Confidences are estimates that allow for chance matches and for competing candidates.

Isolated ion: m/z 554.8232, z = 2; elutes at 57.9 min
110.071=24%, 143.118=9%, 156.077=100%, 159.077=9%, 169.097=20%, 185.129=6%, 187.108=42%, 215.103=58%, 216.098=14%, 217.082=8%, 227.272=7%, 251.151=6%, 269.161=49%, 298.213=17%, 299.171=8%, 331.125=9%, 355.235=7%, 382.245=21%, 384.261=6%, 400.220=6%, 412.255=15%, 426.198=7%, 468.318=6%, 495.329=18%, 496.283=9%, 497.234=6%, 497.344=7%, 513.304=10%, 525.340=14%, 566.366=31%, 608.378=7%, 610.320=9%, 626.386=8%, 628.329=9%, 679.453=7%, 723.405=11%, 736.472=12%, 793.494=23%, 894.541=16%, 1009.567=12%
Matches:
#1 VDTGGLALLLH, 99%
Mods: none | Molecular formula: C50H85N13O15 | Matched intensity: 76% | Precursor neutral mass: 1107.632 Da | Specificity: one end was not made by the enzyme | Residues whose order the peaks leave open: none
Labelled peaks: 156.077: y1, 215.103: b2, 269.161: y2, 187.108: a2, 566.366: y5, 110.071: Imm-H, 793.494: y8, 382.245: y3, 495.329: y4, 298.213: internal LAL, 894.541: y9, 216.098: internal TGG, 1009.567: y10, 736.472: y7, 159.077: internal TG, 496.283: y10-H2O 2+, 331.125: internal DTGG, 299.171: internal GGLA, 217.082: internal DT, 355.235: internal GLAL, 679.453: y6, 185.129: internal LA, 251.151: y2-H2O

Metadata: The peptides come from proteins digested with trypsin. Fragment ions were generated by HCD.